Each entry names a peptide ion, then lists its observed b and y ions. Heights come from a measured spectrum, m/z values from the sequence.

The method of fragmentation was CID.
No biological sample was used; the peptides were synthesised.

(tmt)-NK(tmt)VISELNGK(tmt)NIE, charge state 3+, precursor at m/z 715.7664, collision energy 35
565.353, 1000 = b6 2+; 678.916, 800 = b8 2+; 457.315, 700 = b4 2+; 621.895, 700 = b7 2+; 400.773, 550 = b3 2+; 903.510, 450 = y6; 789.467, 400 = y5; 707.427, 350 = b9 2+;
500.831, 300 = b5 2+; 351.239, 250 = b2 2+; 1016.594, 225 = y7; 901.543, 200 = y12 2+; 673.380, 175 = y10 2+; 701.471, 175 = b2; 1232.668, 175 = y9; 886.056, 150 = b10 2+;
913.624, 100 = b4; 943.077, 100 = b11 2+; 1000.656, 100 = b5; 1129.698, 100 = b6; 732.445, 75 = y4; 800.539, 75 = b3; 999.619, 75 = b12 2+; 1145.636, 75 = y8;
344.213, 50 = b1; 1345.752, 50 = y10; 573.322, 25 = y8 2+; 616.838, 25 = y9 2+; 1242.782, 25 = b7

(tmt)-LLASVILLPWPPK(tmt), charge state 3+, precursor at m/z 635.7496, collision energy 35
853.513, 1000 = y5; 570.381, 800 = y3; 427.260, 686 = y5 2+; 1052.728, 571 = b8; 527.375, 543 = b3; 376.276, 514 = y1; 285.694, 286 = y3 2+; 826.560, 200 = b6;
939.644, 200 = b7; 483.802, 171 = y6 2+; 614.407, 171 = b4; 473.328, 143 = y2; 756.461, 86 = y4; 456.338, 57 = b2; 540.344, 57 = y7 2+; 713.476, 57 = b5;
343.254, 29 = b1; 378.734, 29 = y4 2+; 781.997, 29 = y12 2+; 1335.860, 29 = b10

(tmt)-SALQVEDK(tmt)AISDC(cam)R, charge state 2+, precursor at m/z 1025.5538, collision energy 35
972.520, 1000 = b7; 1078.588, 748 = y7; 1715.958, 748 = b12; 335.150, 389 = y2; 857.493, 179 = b6; 629.382, 168 = b4; 938.498, 168 = b13 2+; 858.483, 158 = b12 2+;
867.456, 158 = y13 2+; 1193.615, 147 = y8; 501.323, 116 = b3; 728.450, 116 = b5; 1322.657, 116 = y9; 1400.815, 116 = b9; 1513.899, 116 = b10; 1421.726, 95 = y10;
831.938, 84 = y12 2+; 650.293, 74 = y5; 757.453, 74 = b10 2+; 388.239, 63 = b2; 721.330, 63 = y6; 775.396, 63 = y11 2+; 1875.989, 63 = b13; 665.393, 53 = b8 2+;
1329.778, 53 = b8; 1662.868, 53 = y12; 1549.784, 42 = y11; 537.209, 32 = y4; 711.366, 32 = y10 2+; 1600.931, 32 = b11; 539.797, 21 = y7 2+; 661.832, 21 = y9 2+;
800.969, 21 = b11 2+; 1733.905, 21 = y13; 450.177, 11 = y3; 700.911, 11 = b9 2+

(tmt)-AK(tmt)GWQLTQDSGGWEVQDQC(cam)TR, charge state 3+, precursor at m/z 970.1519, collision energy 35
743.925, 1000 = b9 2+; 937.502, 770 = b13 2+; 906.410, 510 = y7; 1002.023, 470 = b14 2+; 1051.557, 360 = b15 2+; 787.441, 340 = b10 2+; 1422.607, 330 = y12; 807.341, 310 = y6;
1173.100, 310 = b17 2+; 564.256, 290 = y4; 844.462, 270 = b12 2+; 1115.586, 270 = b16 2+; 1035.452, 230 = y8; 1125.995, 210 = y19 2+; 515.316, 200 = b5 2+; 622.382, 190 = b7 2+;
1335.575, 150 = y11; 571.858, 140 = b6 2+; 679.283, 140 = y5; 686.411, 140 = b8 2+; 815.951, 140 = b11 2+; 1142.709, 140 = b6; 1029.625, 120 = b5; 1278.553, 110 = y10;
1537.634, 110 = y13; 901.566, 90 = b4; 1221.532, 90 = y9; 1237.129, 90 = b18 2+; 1367.668, 80 = b20 2+; 715.487, 70 = b3; 833.350, 70 = y14 2+; 1486.842, 70 = b9;
451.287, 60 = b4 2+; 1243.756, 60 = b7; 658.465, 50 = b2; 940.416, 50 = y16 2+; 1317.145, 50 = b19 2+; 1766.740, 50 = y15; 769.320, 40 = y13 2+; 1304.624, 40 = y20 2+;
1665.692, 40 = y14; 436.197, 30 = y3; 883.874, 30 = y15 2+; 1371.815, 30 = b8; 301.207, 20 = b1; 711.807, 20 = y12 2+; 1630.895, 20 = b11; 611.269, 10 = y9 2+;
668.291, 10 = y11 2+; 1097.484, 10 = y18 2+; 1573.874, 10 = b10

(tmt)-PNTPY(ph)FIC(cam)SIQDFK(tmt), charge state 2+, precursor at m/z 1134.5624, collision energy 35
523.344, 1000 = y2; 1126.576, 500 = y7; 542.314, 420 = b3; 1745.781, 360 = b12; 1726.811, 330 = y11; 966.546, 250 = y6; 376.276, 240 = y1; 441.266, 240 = b2;
766.430, 190 = y4; 1629.759, 170 = y10; 1630.754, 170 = b11; 638.371, 120 = y3; 863.909, 90 = y11 2+; 1386.729, 90 = y9; 1029.464, 80 = b6; 879.514, 70 = y5;
1239.661, 70 = y8; 639.366, 60 = b4; 882.396, 60 = b5; 1302.579, 60 = b8; 1142.548, 50 = b7; 1892.849, 50 = b13; 971.455, 40 = y13 2+; 1827.859, 40 = y12;
620.334, 30 = y8 2+; 914.433, 30 = y12 2+; 815.383, 20 = y10 2+; 1502.695, 20 = b10; 1941.902, 20 = y13